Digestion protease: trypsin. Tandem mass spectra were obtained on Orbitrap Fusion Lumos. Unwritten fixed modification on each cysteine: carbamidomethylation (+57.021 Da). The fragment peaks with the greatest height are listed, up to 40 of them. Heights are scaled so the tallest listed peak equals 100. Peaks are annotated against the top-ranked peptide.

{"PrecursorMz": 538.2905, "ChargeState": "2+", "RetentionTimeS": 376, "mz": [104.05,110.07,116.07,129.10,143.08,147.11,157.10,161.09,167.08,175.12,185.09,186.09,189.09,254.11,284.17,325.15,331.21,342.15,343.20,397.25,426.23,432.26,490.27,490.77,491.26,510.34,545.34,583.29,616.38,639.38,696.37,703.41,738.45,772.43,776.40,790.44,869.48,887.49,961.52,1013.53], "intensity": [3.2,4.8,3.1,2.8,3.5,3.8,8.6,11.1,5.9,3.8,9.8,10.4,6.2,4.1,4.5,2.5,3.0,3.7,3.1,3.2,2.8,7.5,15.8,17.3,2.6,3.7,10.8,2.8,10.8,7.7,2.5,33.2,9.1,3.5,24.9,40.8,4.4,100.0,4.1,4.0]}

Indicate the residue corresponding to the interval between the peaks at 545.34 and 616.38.
The gap comes to 71.04. The residue that fits is alanine (A), residue mass 71.04.

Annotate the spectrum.
175.12  y1 +R
331.21  y3 +GV
432.26  y4 +T
545.34  y5 +L
616.38  y6 +A
703.41  y7 +S
790.44  y8 +S
887.49  y9 +P
189.09  b2 +TS
343.20  y7-H2O 2+
772.43  y8-H2O
869.48  y9-H2O
161.09  a2
129.10  internal-GV-CO
157.10  internal-GV
167.08  internal-SP-H2O
185.09  internal-SP

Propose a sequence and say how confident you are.
TSPSSALTGVR
Assignment confidence: high, 99%
Runners-up: none close

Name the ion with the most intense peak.
You are looking at y9 at m/z 887.49, which corresponds to the last 9 residues (PSSALTGVR), charge 1+.

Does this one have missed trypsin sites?
Missed cleavages: none.